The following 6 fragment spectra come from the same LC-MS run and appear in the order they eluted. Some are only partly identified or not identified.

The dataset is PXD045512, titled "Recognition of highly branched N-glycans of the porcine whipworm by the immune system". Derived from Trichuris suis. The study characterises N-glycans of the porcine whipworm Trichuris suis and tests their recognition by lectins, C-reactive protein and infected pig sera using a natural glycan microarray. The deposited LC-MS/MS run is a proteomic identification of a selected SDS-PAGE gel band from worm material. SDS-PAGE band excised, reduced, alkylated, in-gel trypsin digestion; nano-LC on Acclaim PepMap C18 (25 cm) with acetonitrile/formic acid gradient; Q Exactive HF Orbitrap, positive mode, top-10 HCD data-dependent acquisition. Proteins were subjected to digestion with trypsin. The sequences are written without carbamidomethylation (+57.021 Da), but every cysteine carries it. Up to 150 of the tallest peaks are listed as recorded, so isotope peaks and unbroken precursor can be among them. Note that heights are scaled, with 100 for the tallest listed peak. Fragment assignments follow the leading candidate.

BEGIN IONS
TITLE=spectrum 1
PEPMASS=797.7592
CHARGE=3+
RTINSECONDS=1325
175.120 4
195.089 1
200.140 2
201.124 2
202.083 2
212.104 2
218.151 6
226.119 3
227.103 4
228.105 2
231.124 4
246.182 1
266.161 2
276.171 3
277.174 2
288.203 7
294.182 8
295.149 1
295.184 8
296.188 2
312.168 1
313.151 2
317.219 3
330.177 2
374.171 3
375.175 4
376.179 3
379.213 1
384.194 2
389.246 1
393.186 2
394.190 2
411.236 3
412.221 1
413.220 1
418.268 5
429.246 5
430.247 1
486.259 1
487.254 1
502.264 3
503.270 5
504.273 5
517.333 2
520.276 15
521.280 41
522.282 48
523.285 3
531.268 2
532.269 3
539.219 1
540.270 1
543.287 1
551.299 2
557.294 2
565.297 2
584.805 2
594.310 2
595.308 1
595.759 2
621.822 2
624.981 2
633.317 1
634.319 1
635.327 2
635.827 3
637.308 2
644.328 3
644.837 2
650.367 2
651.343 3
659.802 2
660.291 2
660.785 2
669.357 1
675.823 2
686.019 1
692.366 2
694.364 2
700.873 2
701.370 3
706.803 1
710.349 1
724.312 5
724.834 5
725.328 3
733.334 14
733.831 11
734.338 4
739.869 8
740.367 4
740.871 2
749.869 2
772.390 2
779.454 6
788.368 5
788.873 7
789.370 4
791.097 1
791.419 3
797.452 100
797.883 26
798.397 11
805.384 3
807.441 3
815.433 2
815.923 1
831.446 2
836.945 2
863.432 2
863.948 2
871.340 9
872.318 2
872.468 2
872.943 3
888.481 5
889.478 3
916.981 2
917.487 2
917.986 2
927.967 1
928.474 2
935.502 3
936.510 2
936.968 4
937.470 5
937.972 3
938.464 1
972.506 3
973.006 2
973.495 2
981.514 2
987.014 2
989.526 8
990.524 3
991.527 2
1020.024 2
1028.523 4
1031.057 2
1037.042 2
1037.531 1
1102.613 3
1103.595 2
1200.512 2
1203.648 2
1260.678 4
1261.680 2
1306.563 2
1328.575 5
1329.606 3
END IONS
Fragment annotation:
mz,ion
218.151,y2
317.219,y3
418.268,y4
517.333,y5
831.446,y8
888.481,y9
989.526,y10
1102.613,y11
1203.648,y12
1260.678,y13
916.981,y18^2+
202.083,b2
330.177,b3
429.246,b4
557.294,b5
694.364,b6
807.441,b7
935.502,b8
565.297,b10^2+
644.328,b12^2+
700.873,b13^2+
815.433,b16^2+
936.968,b18^2+
1037.042,b20^2+
200.140,y2-H2O
201.124,y2-NH3
972.506,y10-NH3
486.259,y10-H2O^2+
543.287,y11-NH3^2+
312.168,b3-H2O
313.151,b3-NH3
411.236,b4-H2O
412.221,b4-NH3
540.270,b5-NH3
584.805,b11-H2O^2+
635.327,b12-H2O^2+
635.827,b12-NH3^2+
692.366,b13-NH3^2+
863.432,b17-H2O^2+
863.948,b17-NH3^2+
927.967,b18-H2O^2+
928.474,b18-NH3^2+
1028.523,b20-NH3^2+
779.454,a7
791.097,precursor-H2O^3+
791.419,precursor-NH3^3+
430.247,b4 isotope
701.370,b13^2+ isotope
889.478,y9 isotope
917.487,y18^2+ isotope
917.986,y18^2+ 2nd isotope
936.510,b8 isotope
937.470,b18^2+ isotope
937.972,b18^2+ 2nd isotope
990.524,y10 isotope
991.527,y10 2nd isotope
1261.680,y13 isotope
Ranking:
* SNKVQHIQGHGTITGANEVTVAK with an M+2 precursor (99%)
Chemical formula: C101H169N33O34; Precursor neutral mass: 2390.256 Da (M+2 peak)

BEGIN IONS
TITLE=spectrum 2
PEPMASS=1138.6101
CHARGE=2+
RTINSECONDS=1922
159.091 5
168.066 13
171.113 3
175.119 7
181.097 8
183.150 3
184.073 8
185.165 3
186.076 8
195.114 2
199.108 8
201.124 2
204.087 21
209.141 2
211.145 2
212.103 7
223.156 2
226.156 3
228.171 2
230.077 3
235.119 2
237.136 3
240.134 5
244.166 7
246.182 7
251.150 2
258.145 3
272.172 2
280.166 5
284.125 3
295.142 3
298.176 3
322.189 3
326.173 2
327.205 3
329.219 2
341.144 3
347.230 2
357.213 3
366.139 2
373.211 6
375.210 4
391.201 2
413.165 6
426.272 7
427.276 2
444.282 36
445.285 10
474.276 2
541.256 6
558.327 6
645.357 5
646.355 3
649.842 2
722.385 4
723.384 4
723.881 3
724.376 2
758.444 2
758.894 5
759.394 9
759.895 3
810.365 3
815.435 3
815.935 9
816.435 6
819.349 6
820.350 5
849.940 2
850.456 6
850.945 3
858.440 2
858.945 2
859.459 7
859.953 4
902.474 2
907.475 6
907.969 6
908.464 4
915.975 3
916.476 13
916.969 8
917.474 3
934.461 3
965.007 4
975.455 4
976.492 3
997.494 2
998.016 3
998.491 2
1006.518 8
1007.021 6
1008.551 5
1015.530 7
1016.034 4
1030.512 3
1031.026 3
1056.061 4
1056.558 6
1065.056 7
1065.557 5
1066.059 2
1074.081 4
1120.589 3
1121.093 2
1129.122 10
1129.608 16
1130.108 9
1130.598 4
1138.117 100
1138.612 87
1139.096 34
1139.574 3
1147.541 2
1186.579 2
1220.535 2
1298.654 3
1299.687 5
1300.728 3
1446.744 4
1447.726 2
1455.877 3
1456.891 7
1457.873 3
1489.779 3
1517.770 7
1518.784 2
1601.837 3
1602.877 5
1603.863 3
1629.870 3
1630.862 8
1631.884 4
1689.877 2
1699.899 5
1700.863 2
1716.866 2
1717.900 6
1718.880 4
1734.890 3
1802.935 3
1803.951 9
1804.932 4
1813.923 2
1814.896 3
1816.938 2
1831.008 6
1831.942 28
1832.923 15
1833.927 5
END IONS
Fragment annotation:
mz,ion
246.182,y2
347.230,y3
444.282,y4
558.327,y5
645.357,y6
758.444,y7
1455.877,y13
819.349,b7
975.455,b8
649.842,b11^2+
723.384,b12^2+
758.894,b13^2+
1629.870,b14
815.435,b14^2+
915.975,b16^2+
228.171,y2-H2O
329.219,y3-H2O
426.272,y4-H2O
1065.056,y19-NH3^2+
849.940,b15-H2O^2+
1813.923,b16-NH3
1006.518,b18-NH3^2+
1056.061,b19-NH3^2+
280.166,internal PTV-H2O
298.176,internal PTV
445.285,internal IIFA
427.276,y4-H2O isotope
646.355,y6 isotope
723.881,b12^2+ isotope
759.394,b13^2+ isotope
759.895,b13^2+ 2nd isotope
815.935,b14^2+ isotope
816.435,b14^2+ 2nd isotope
820.350,b7 isotope
916.476,b16^2+ isotope
916.969,b16^2+ 2nd isotope
917.474,b16^2+ 3rd isotope
1007.021,b18-NH3^2+ isotope
1056.558,b19-NH3^2+ isotope
1065.557,y19-NH3^2+ isotope
1066.059,y19-NH3^2+ 2nd isotope
1456.891,y13 isotope
1630.862,b14 isotope
Ranking:
* KMAQMNDRPIIFALSNPTVK with an M+2 precursor (80%)
Precursor neutral mass: 2275.206 Da (M+2 peak)

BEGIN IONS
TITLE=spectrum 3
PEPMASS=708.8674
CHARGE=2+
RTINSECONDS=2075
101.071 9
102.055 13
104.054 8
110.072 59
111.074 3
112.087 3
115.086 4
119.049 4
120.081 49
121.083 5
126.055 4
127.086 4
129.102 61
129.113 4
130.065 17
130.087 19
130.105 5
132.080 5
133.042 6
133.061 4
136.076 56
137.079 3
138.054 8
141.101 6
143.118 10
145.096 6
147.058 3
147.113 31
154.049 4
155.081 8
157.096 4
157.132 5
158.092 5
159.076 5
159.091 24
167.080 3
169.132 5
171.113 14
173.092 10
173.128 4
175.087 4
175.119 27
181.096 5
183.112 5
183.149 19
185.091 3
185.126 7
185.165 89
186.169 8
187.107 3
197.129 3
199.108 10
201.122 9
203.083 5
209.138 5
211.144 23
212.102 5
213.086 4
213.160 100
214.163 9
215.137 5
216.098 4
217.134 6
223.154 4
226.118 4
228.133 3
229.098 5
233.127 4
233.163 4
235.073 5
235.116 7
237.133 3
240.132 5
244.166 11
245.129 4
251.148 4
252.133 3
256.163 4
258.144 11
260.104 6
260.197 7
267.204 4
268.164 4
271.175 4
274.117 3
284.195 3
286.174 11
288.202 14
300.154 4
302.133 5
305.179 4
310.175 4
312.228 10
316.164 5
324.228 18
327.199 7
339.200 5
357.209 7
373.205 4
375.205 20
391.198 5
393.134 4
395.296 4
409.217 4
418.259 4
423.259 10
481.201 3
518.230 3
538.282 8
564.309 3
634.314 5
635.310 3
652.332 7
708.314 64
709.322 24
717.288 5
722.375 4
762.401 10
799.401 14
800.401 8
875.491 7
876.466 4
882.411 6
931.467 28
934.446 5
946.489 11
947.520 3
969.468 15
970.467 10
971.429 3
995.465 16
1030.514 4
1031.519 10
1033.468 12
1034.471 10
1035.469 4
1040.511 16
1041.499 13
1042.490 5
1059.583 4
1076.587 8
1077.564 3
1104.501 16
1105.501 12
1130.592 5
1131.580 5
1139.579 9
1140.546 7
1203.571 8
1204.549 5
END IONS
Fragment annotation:
mz,ion
147.113,y1
260.197,y2
423.259,y3
538.282,y4
652.332,y5
799.401,y6
1033.468,y8
1104.501,y9
1203.571,y10
213.160,b2
312.228,b3
129.102,y1-H2O
130.087,y1-NH3
634.314,y5-H2O
391.198,y6-H2O^2+
969.468,y8-CH4SO
1040.511,y9-CH4SO
1139.579,y10-CH4SO
185.165,a2
240.132,internal VAS-H2O
258.144,internal VAS
284.195,internal LVA
104.054,imm. M
120.081,imm. F
136.076,imm. Y
121.083,imm. F isotope
137.079,imm. Y isotope
186.169,a2 isotope
214.163,b2 isotope
800.401,y6 isotope
970.467,y8-CH4SO isotope
1034.471,y8 isotope
1035.469,y8 2nd isotope
1105.501,y9 isotope
Ranking:
* VLVASM(+15.99)FNDYLK with an M+1 precursor (99%)
Chemical formula: C65H102N14O19S; Precursor neutral mass: 1415.720 Da (M+1 peak)

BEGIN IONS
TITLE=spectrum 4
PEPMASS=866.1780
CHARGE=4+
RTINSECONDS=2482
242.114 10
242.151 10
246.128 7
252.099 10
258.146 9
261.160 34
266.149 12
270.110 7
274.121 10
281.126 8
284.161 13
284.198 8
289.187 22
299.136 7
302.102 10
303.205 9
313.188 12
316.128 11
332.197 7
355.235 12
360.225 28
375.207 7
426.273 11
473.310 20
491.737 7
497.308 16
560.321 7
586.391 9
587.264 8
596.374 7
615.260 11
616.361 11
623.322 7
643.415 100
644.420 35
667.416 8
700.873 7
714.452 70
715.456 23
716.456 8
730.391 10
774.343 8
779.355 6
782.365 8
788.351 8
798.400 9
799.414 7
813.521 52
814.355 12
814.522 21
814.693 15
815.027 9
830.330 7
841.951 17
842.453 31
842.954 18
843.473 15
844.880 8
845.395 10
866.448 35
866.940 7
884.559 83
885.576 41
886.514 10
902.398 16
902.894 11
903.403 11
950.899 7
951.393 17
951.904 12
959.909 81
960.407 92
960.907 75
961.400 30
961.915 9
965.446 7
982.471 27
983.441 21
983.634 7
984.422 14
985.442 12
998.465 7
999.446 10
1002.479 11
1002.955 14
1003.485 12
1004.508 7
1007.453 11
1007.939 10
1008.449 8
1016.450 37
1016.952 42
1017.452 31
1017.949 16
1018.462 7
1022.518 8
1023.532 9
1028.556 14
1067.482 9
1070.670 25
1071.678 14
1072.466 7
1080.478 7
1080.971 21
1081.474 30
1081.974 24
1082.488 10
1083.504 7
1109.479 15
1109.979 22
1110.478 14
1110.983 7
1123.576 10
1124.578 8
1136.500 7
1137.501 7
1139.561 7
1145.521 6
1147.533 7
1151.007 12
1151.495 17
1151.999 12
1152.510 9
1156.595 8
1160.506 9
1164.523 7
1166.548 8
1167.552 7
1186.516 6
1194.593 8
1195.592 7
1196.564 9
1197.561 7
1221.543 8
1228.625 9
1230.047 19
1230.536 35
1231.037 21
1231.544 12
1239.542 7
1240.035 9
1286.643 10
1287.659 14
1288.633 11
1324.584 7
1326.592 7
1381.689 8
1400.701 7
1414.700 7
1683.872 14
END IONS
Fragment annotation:
mz,ion
289.187,y3
360.225,y4
473.310,y5
586.391,y6
643.415,y7
714.452,y8
813.521,y9
884.559,y10
983.634,y11
1070.670,y12
261.160,b2
332.197,b3
623.322,b5
1326.592,b10
844.880,b13^2+
902.398,b14^2+
959.909,b15^2+
1016.450,b16^2+
1080.971,b17^2+
1109.479,b18^2+
1288.633,y25-H2O^2+
779.355,b12-NH3^2+
950.899,b15-H2O^2+
951.393,b15-NH3^2+
1007.453,b16-H2O^2+
1007.939,b16-NH3^2+
1072.466,b17-NH3^2+
1151.007,b19-H2O^2+
1151.495,b19-NH3^2+
1186.516,b20-H2O^2+
1230.047,b21-H2O^2+
1230.536,b21-NH3^2+
242.151,internal AVA
258.146,internal ASV
284.198,internal GLL
313.188,internal LAQ
355.235,internal AGLL
644.420,y7 isotope
715.456,y8 isotope
716.456,y8 2nd isotope
814.522,y9 isotope
902.894,b14^2+ isotope
903.403,b14^2+ 2nd isotope
960.407,b15^2+ isotope
960.907,b15^2+ 2nd isotope
1008.449,b16-NH3^2+ isotope
1016.952,b16^2+ isotope
1017.452,b16^2+ 2nd isotope
1017.949,b16^2+ 3rd isotope
1071.678,y12 isotope
1081.474,b17^2+ isotope
1081.974,b17^2+ 2nd isotope
1109.979,b18^2+ isotope
1110.478,b18^2+ 2nd isotope
1110.983,b18^2+ 3rd isotope
1151.999,b19-NH3^2+ isotope
1152.510,b19-NH3^2+ 2nd isotope
1231.037,b21-NH3^2+ isotope
1231.544,b21-NH3^2+ 2nd isotope
Ranking:
* FLAQYKDHYCTFNDDIQ(+0.98)GTASVAVAGLLAAAK with an M+2 precursor (85%)
* FLAQYKDHYCTFNDDIQGTASVAVAGLLAAAK with an M+3 precursor (5%)
Deamidation and a 13C precursor both add about 1 Da.
Chemical formula: C155H235N39O49S; Precursor neutral mass: 3460.683 Da (M+2 peak)

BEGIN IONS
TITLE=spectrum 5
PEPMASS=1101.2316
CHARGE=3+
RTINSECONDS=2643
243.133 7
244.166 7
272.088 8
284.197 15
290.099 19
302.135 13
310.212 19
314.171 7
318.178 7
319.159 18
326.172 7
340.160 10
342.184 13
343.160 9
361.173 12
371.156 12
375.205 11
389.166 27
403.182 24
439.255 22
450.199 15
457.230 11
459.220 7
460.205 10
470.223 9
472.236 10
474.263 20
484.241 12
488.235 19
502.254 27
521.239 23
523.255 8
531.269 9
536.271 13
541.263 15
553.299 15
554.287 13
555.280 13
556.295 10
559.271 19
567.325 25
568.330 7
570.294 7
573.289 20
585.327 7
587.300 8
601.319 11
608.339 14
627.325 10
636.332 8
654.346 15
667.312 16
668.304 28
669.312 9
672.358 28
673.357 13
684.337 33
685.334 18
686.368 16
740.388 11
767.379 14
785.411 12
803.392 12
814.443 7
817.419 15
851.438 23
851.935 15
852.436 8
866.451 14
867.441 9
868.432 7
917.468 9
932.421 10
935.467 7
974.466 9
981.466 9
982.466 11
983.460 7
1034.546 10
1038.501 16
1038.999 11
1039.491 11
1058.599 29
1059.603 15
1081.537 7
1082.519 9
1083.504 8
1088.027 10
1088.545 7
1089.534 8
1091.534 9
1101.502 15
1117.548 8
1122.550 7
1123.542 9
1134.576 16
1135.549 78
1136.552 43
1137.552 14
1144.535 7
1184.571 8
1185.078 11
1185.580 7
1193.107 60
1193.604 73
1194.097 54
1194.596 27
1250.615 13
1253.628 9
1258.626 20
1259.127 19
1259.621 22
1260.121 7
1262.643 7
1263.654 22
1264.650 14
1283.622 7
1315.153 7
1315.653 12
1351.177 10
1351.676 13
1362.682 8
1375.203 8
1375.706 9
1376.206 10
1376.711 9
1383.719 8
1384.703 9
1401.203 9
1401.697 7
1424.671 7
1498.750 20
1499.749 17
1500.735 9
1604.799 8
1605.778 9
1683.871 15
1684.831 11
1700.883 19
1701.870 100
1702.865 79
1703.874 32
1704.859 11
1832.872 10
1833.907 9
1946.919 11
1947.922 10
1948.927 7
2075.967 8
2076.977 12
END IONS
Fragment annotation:
mz,ion
319.159,y3
450.199,y4
521.239,y5
668.304,y6
767.379,y7
866.451,y8
981.466,y9
1038.501,y10
1135.549,y11
1263.654,y12
1362.682,y13
1604.799,y17
1701.870,y18
851.438,y18^2+
1832.872,y19
1946.919,y20
2075.967,y21
1088.027,y22^2+
1193.107,y24^2+
1258.626,y25^2+
1315.153,y26^2+
403.182,b4
502.254,b5
601.319,b6
672.358,b7
302.135,y3-NH3
1117.548,y11-H2O
559.271,y11-H2O^2+
1683.871,y18-H2O
1684.831,y18-NH3
1184.571,y24-NH3^2+
1498.750,y30-NH3^2+
484.241,b5-H2O
654.346,b7-H2O
272.088,internal SSD-H2O
284.197,internal VAL
290.099,internal SSD
310.212,internal PLV
314.171,internal DVV
318.178,internal VFA
340.160,internal PGGGA
342.184,internal LMP
343.160,internal VEN
389.166,internal SSDV
439.255,internal PLVE
553.299,internal PLVEN
684.337,internal PLVENM
669.312,y6 isotope
673.357,b7 isotope
851.935,y18^2+ isotope
852.436,y18^2+ 2nd isotope
982.466,y9 isotope
983.460,y9 2nd isotope
1136.552,y11 isotope
1137.552,y11 2nd isotope
1185.078,y24-NH3^2+ isotope
1185.580,y24-NH3^2+ 2nd isotope
1193.604,y24^2+ isotope
1194.097,y24^2+ 2nd isotope
1194.596,y24^2+ 3rd isotope
1259.127,y25^2+ isotope
1259.621,y25^2+ 2nd isotope
1260.121,y25^2+ 3rd isotope
1264.650,y12 isotope
1315.653,y26^2+ isotope
1702.865,y18 isotope
1703.874,y18 2nd isotope
1947.922,y20 isotope
1948.927,y20 2nd isotope
2076.977,y21 isotope
Ranking:
* LSSDVVALMPLVENMPGGGAVKPGDVVFAMN(+0.98)GK with an M+1 precursor (90%)
Chemical formula: C145H238N36O45S3; Precursor neutral mass: 3300.673 Da (M+1 peak)

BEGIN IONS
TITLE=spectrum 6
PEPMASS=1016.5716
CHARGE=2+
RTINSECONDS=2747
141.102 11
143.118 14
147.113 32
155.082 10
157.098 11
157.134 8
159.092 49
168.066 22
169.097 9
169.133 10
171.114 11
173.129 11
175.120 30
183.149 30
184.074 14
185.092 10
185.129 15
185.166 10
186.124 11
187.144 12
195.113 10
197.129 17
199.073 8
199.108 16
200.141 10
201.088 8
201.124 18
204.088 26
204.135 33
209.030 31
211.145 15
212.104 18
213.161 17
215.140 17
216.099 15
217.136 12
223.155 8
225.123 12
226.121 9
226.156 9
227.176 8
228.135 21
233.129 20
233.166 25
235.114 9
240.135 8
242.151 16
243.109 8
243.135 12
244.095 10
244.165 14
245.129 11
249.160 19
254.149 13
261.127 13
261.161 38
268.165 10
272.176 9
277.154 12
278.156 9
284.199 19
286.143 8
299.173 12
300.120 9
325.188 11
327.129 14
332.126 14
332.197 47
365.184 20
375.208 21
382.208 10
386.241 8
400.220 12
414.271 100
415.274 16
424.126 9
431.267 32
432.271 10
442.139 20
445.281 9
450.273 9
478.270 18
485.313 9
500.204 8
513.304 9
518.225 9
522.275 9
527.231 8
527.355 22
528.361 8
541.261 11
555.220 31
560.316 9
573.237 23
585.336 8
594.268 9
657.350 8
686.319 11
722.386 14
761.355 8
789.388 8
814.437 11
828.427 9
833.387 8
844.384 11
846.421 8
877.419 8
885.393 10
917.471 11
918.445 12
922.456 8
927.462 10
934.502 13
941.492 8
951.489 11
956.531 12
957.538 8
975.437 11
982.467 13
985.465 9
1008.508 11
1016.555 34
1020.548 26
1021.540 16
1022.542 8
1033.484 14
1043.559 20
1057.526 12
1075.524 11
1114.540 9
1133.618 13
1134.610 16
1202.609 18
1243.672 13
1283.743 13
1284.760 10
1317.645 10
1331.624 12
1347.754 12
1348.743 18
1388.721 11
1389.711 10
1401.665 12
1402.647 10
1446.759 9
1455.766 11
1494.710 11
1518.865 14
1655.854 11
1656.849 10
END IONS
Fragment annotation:
mz,ion
147.113,y1
204.135,y2
414.271,y4
527.355,y5
1388.721,y14
261.161,b2
332.197,b3
431.267,b4
186.124,y2-H2O
233.166,a2
415.274,y4 isotope
432.271,b4 isotope
528.361,y5 isotope
Ranking:
* FLAVIVEGSGGPFMVIPIGK with an M+1 precursor (90%)
Chemical formula: C97H155N21O24S; Precursor neutral mass: 2031.129 Da (M+1 peak)